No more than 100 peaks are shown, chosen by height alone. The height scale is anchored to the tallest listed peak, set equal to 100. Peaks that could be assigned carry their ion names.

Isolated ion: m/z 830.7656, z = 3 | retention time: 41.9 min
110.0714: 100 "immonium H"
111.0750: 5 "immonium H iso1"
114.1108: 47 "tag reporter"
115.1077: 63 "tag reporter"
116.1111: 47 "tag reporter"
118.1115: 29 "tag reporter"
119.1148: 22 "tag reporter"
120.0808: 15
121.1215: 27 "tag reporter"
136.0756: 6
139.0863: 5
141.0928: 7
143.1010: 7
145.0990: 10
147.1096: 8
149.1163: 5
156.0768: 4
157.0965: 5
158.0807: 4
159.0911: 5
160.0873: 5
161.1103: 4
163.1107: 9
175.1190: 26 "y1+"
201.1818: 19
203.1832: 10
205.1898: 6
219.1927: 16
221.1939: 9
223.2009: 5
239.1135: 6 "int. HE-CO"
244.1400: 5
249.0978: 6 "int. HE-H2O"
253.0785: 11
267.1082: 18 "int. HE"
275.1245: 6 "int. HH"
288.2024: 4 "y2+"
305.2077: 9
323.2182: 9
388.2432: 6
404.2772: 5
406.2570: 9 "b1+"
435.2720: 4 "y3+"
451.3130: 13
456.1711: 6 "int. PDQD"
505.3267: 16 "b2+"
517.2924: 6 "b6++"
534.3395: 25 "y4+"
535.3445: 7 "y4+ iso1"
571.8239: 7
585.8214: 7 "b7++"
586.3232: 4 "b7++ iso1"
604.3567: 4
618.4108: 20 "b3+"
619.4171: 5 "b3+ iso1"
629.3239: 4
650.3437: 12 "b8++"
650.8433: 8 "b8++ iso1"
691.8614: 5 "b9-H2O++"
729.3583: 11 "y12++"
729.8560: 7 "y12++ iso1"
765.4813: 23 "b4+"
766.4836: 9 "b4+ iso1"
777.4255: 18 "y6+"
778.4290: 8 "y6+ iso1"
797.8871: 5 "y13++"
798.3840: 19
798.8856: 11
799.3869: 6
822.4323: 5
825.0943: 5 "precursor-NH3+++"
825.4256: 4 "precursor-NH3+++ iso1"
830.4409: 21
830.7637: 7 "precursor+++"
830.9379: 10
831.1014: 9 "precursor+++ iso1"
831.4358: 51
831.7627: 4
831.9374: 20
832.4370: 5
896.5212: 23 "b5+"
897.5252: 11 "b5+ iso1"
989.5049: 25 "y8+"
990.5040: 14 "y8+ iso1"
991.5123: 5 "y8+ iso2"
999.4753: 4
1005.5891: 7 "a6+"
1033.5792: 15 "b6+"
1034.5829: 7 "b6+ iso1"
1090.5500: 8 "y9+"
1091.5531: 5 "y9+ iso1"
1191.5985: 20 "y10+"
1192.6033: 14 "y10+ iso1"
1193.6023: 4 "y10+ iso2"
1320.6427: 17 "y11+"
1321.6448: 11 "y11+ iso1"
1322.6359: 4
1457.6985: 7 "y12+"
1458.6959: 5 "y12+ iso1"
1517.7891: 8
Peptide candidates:
1. [iTRAQ8plex]-TVIFMHHETTPDQDVFIR 99%
Elemental formula: C105[13C]7H172N29[15N]O32S
Calculated mass: 2489.2680 Da
Error: +2.8 ppm
Matched intensity: 68%
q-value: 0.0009
Protein's organism: Penaeus vannamei
Precursor neutral mass: 2489.275 Da
Order not shown by the fragments: P11-D12, Q13-D14

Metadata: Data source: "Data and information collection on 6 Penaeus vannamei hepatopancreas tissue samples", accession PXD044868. Sample from Penaeus vannamei. Recorded for this sample: material: hepatopancreas; treatment: white spot syndrome virus infection; time: 12 h post infection. Enzyme: trypsin. Data were collected on Q Exactive HF.